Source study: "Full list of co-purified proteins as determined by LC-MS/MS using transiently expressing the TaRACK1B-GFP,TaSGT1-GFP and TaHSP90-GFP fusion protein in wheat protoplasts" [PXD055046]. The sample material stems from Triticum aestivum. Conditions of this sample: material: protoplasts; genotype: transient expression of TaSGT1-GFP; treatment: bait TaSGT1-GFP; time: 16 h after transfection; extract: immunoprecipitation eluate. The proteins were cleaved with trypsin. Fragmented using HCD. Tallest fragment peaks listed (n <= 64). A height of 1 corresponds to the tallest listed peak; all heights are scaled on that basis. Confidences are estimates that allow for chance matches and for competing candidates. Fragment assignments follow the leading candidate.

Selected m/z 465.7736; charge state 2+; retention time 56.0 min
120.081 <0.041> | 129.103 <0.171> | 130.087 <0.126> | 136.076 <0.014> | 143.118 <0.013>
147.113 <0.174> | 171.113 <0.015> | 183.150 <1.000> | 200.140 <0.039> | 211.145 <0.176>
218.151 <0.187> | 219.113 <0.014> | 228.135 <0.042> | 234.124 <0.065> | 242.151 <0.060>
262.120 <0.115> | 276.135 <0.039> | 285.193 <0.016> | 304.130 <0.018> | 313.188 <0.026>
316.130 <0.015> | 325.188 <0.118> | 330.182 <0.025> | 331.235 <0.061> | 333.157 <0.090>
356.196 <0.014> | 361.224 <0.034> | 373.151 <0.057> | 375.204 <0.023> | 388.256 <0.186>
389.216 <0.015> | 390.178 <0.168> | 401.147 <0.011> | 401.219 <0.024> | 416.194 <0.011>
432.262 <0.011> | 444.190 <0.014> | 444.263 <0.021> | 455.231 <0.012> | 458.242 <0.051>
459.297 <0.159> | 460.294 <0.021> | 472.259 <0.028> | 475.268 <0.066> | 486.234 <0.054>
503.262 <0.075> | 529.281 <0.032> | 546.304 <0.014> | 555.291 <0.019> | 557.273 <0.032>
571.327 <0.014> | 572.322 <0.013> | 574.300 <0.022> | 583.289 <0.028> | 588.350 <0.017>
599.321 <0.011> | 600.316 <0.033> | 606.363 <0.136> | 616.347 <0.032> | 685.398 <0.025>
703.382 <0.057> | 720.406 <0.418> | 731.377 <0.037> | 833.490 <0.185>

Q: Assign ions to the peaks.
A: [(147.11, "y1"), (218.15, "y2"), (331.24, "y3"), (388.26, "y4"), (459.30, "y5"), (606.36, "y6"), (720.41, "y7"), (833.49, "y8"), (211.15, "b2"), (325.19, "b3"), (472.26, "b4"), (600.32, "b6"), (129.10, "y1-H2O"), (130.09, "y1-NH3"), (200.14, "y2-H2O"), (703.38, "y7-NH3"), (455.23, "b4-NH3"), (583.29, "b6-NH3"), (183.15, "a2"), (444.26, "a4"), (572.32, "a6"), (143.12, "int. GL-CO"), (171.11, "int. GL"), (219.11, "int. FA"), (228.14, "int. IN"), (234.12, "int. NF-CO"), (242.15, "int. AGL"), (262.12, "int. NF"), (276.14, "int. FAG"), (313.19, "int. AGLA"), (333.16, "int. NFA"), (375.20, "int. INF"), (390.18, "int. NFAG"), (120.08, "imm(F)")]

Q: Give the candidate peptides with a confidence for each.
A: PINFAGLAK
Conf.: 0.99

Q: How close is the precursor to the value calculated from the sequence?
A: That is an error of -0.9 ppm, since the calculated m/z is 465.7740.

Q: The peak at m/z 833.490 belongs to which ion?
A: That's y8 at m/z 833.490, in other words the last 8 residues (INFAGLAK), charge 1+.